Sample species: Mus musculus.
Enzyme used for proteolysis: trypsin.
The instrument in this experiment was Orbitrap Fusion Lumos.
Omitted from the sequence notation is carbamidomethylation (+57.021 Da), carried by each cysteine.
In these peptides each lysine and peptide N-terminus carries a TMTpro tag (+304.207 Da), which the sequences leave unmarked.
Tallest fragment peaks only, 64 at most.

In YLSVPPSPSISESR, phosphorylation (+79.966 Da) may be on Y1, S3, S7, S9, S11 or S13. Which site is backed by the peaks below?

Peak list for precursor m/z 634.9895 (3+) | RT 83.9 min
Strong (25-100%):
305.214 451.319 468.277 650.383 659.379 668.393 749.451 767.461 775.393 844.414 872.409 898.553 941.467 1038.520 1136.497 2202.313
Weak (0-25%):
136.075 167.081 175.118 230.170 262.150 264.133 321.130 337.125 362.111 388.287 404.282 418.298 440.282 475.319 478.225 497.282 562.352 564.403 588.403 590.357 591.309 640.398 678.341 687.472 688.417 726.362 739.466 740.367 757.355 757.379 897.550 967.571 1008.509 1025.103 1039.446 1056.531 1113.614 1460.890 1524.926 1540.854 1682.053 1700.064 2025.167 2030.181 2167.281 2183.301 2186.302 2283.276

The assignment to S7 agrees with y_6 at 678.341 and y_7 at 775.393, while the assignment to S9 does not. When tested against b_3 at 668.393, b_4 at 767.461 and y_10 at 1136.497, the placement at S7 holds and the placement at S3 does not. y_4 at 478.225, y_5 at 591.309 and y_7 at 775.393 will fit S7 but will not fit S11. The modified residue is S7: YLSVPPS(ph)PSISESR.

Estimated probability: 99%
Interpreted peaks: Y immonium = 136.075 | y_1 = 175.118 | y_2 = 262.150 | whole tag = 305.214 | int. PPS(ph) = 362.111 | a_1 = 440.282 | b_1 = 468.277 | y_4 = 478.225 | y_5 = 591.309 | a_3 = 640.398 | b_3-18 = 650.383 | b_3 = 668.393 | y_6 = 678.341 | a_4 = 739.466 | b_4-18 = 749.451 | y_7-18 = 757.379 | b_4 = 767.461 | y_7 = 775.393 | y_8-98 = 844.414 | y_9-98 = 941.467 | y_10-98 = 1038.520 | y_9 = 1039.446 | y_10 = 1136.497